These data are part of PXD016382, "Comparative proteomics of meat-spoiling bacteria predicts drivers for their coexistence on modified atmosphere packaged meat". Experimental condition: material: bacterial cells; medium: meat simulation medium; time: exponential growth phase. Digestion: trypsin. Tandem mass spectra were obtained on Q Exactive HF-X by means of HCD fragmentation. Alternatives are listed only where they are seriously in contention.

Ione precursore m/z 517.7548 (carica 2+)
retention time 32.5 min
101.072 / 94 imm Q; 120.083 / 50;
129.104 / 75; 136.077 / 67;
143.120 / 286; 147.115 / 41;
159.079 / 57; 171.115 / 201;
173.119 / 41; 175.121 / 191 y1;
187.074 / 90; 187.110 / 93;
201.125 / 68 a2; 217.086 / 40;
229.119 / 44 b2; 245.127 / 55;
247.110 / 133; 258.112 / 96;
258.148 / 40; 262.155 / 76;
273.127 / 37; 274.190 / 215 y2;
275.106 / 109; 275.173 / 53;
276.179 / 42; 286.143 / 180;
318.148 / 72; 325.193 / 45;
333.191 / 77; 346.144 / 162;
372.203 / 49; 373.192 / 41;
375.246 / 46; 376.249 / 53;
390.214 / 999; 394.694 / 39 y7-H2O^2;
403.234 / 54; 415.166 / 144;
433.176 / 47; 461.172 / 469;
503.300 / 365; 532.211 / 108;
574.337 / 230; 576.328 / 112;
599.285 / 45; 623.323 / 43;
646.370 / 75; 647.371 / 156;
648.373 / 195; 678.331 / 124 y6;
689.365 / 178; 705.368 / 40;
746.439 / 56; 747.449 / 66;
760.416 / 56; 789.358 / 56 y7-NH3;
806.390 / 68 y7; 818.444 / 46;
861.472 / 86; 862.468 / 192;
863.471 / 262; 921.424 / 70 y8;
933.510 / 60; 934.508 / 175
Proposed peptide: LDQGTMDVR
Probability: 90%
Modifications: none | Chemical formula: C41H71N13O16S | Monoisotopic mass: 1033.4862 Da | Precursor mass error: +8.5 ppm | Share of listed intensity explained: 13% | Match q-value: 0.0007